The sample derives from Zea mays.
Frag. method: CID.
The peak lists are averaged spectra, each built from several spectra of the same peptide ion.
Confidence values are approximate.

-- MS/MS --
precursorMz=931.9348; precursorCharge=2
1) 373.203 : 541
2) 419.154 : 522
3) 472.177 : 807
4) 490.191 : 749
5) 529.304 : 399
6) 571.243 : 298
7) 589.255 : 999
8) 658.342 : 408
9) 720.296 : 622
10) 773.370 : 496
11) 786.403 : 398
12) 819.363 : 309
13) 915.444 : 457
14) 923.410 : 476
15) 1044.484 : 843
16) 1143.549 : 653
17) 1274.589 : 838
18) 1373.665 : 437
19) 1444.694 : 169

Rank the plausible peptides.
DAMTAVMVEEQERPEK - firm, 99%

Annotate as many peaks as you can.
373.203 is y3; 529.304 is y4; 658.342 is y5; 786.403 is y6; 915.444 is y7; 1044.484 is y8; 1143.549 is y9; 1274.589 is y10; 1373.665 is y11; 1444.694 is y12; 773.370 is y13^2; 419.154 is b4; 490.191 is b5; 589.255 is b6; 720.296 is b7; 819.363 is b8; 472.177 is b5-H2O; 571.243 is b6-H2O; 923.410 is parent-NH3^2

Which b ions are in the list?
b4, b5, b6, b7 and b8.